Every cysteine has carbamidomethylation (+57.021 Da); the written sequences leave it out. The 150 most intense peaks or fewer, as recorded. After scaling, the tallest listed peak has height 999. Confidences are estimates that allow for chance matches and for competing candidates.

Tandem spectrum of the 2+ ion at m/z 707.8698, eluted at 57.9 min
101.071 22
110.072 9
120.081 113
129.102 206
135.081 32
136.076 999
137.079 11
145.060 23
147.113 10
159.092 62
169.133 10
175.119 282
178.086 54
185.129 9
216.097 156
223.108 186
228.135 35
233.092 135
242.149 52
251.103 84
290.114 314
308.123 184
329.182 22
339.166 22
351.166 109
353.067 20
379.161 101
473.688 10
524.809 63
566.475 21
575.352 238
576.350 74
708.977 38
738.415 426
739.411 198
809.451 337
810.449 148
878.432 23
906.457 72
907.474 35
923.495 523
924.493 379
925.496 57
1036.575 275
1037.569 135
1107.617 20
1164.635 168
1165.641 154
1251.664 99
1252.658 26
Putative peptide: YSGALNAYSTIVR 0.99
Mods: none
Chemical formula: C63H99N17O20
Calculated monoisotopic mass: 1413.7252 Da
Matched intensity: 84%
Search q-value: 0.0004
Protein: Mitochondrial uncoupling protein 1 (PUMP1, O81845)
Position in protein: 156-168
Species: Arabidopsis thaliana
Measured neutral mass: 1413.725 Da
Peak annotations: 136.076 -> Imm-Y | 923.495 -> y8 | 738.415 -> y6 | 924.493 -> y8 isotope | 809.451 -> y7 | 290.114 -> b3-18 | 175.119 -> y1 | 1036.575 -> y9 | 575.352 -> y5 | 223.108 -> a2 | 308.123 -> b3 | 1164.635 -> y11 | 216.097 -> internal SGA | 1165.641 -> y11 isotope | 810.449 -> y7 isotope | 233.092 -> b2-18 | 351.166 -> a4 | 379.161 -> b4 | 1251.664 -> y12 | 251.103 -> b2 | 576.350 -> y5 isotope | 906.457 -> y8-17 | 925.496 -> y8 2nd isotope | 242.149 -> internal GAL | 228.135 -> internal LN | 1252.658 -> y12 isotope | 145.060 -> internal SG | 329.182 -> internal SGAL | 1107.617 -> y10 | 137.079 -> Imm-Y isotope | 185.129 -> internal AL

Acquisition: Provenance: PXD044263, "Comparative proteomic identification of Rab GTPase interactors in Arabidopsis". Species sampled: Arabidopsis thaliana. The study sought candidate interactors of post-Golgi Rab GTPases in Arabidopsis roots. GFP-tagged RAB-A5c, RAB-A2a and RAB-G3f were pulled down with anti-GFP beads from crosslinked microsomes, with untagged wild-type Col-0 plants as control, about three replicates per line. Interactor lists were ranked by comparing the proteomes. Recorded for this sample: strain: Col-0; material: roots; treatment: naphthyl acetic acid; dose: 5 µM; time: 3 days after treatment (17 days growth); medium: 0.3x Murashige and Skoog, 1% sucrose, liquid; extract: anti-GFP co-immunoprecipitation of crosslinked microsomes. enzyme=trypsin. The measurements were made on Q Exactive.